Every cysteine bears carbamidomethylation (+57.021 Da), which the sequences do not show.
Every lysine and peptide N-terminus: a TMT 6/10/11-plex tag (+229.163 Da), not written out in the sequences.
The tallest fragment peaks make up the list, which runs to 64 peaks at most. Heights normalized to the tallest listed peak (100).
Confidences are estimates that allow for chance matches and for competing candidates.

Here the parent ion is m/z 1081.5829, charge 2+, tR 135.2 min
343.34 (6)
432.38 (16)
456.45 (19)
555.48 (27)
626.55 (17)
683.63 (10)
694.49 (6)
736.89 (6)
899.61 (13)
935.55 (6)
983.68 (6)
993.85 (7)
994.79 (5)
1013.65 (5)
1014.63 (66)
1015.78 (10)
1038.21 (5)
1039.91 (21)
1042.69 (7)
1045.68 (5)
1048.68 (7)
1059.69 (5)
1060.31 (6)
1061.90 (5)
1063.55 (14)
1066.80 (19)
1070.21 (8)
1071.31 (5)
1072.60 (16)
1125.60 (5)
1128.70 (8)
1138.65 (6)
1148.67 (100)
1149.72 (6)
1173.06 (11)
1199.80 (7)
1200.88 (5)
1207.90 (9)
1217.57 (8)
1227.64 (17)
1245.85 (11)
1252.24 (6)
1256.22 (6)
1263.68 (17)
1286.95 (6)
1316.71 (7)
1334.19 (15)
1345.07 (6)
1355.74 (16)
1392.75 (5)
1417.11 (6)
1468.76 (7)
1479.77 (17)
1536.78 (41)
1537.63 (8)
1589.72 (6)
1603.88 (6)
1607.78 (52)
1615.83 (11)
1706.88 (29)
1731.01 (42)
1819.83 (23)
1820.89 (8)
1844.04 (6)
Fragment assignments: 343.34 b1 | 432.38 y4 | 456.45 b2 | 555.48 b3 | 626.55 b4 | 683.63 b5 | 694.49 y6 | 899.61 b7 | 935.55 y8 | 1014.63 b8 | 1015.78 b8+i | 1072.60 precursor-H2O(2+) | 1128.70 b10 | 1148.67 y11 | 1149.72 y11+i | 1199.80 a11 | 1227.64 b11 | 1263.68 y12 | 1355.74 b12 | 1392.75 y13 | 1468.76 b13 | 1479.77 y14 | 1536.78 y15 | 1537.63 y15+i | 1589.72 y16-H2O | 1607.78 y16 | 1615.83 b14 | 1706.88 y17 | 1731.01 b15 | 1819.83 y18 | 1820.89 y18+i | 1844.04 b16
Proposed peptide: LLVAGSEDGGVQLFDISGR
Match confidence: almost certain
Could also be: none in contention
Modifications: only the fixed ones
Error: -3.2 ppm
Matched intensity: 72%
Stretches of unproven order: S17-R19

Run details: The sample was taken from Homo sapiens. Digestion: trypsin. The mass spectrometer used was Orbitrap Fusion Lumos, with CID as the fragmentation method. Fragments were measured at unit resolution, so match them within 0.5 m/z.